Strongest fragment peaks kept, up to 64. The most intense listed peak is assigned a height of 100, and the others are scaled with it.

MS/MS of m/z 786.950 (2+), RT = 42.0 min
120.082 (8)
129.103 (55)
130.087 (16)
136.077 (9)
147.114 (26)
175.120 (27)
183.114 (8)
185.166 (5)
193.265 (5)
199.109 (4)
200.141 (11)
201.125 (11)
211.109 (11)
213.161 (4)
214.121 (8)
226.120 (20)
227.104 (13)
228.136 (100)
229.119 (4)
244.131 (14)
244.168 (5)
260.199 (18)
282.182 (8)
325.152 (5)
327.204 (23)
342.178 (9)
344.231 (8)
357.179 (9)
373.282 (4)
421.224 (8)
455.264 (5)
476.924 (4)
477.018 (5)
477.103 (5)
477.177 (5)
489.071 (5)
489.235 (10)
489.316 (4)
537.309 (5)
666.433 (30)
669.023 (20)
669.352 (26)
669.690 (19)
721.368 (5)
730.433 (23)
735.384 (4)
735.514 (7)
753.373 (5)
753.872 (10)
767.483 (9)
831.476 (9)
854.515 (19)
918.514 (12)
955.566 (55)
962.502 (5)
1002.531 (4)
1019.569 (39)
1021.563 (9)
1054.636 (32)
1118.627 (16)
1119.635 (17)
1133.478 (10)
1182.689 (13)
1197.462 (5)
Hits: {"LNVQVTSTPVIVM[Oxidation]R": 0.99}
Mods: oxidation on M13 | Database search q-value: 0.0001 | Protein match: PAS domain-containing serine/threonine-protein kinase (PASK, Q96RG2) | Organism: Homo sapiens | Order not fixed by the main ion series: L1-N2, P9-I11, V12-M13
Fragment annotation: 175.12 [y1], 421.22 [y3], 730.43 [y6], 831.48 [y7], 918.51 [y8], 1019.57 [y9], 1118.63 [y10], 228.14 [b2], 327.20 [b3], 455.26 [b4], 666.43 [y6-CH4SO], 767.48 [y7-CH4SO], 854.52 [y8-CH4SO], 955.57 [y9-CH4SO], 1002.53 [y9-NH3], 1054.64 [y10-CH4SO], 1182.69 [y11-CH4SO], 211.11 [b2-NH3], 537.31 [b5-NH3], 1021.56 [b10-H2O], 200.14 [a2], 342.18 [internal-NVQ], 1119.64 [y10 iso1]

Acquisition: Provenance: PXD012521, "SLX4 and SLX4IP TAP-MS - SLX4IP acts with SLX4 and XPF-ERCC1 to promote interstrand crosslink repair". The sample under study is from Homo sapiens. Experimental condition: strain: HEK293T; material: cells; genotype: stable expression of C-terminal SFB-tagged SLX4IP; treatment: untreated; extract: tandem affinity purification (streptavidin and S-protein beads). The protease used was trypsin. Peptides were fragmented with HCD and the spectra were recorded on Q Exactive.